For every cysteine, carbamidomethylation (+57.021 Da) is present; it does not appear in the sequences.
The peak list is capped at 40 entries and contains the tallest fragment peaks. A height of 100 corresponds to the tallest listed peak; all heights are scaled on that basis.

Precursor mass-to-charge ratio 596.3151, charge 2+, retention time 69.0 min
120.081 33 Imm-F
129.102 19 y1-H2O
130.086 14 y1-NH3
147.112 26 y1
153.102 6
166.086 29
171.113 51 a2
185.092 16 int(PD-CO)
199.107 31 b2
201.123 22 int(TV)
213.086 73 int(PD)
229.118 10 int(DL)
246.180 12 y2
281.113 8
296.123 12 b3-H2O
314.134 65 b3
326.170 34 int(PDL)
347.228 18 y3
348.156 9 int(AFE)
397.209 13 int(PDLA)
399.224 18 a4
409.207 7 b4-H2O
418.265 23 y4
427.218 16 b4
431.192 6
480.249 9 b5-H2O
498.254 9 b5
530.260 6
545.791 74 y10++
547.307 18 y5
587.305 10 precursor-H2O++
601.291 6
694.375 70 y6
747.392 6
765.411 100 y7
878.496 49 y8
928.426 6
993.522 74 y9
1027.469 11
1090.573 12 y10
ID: TPDLAFEATVK (99%)
Mods: none; Error: -2.2 ppm; Share of listed intensity explained: 92%; Protein: Isoform 2 of Dynamin-1 (DNM1, Q05193-2); Position in protein: 404-414; Taxon: Homo sapiens; Precursor neutral mass: 1190.616 Da; Cleavage: one end was not made by the enzyme

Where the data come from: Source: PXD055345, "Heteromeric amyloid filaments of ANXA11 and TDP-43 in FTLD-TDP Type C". The specimen is from Homo sapiens. Experimental condition: material: prefrontal cortex, sarkosyl-insoluble filament extract; clinical group: FTLD-TDP type C; extract: sarkosyl-insoluble, chymotrypsin digest; fraction: 2. Proteins were subjected to digestion with chymotrypsin. Precursors were fragmented using HCD; instrument: Q Exactive Plus.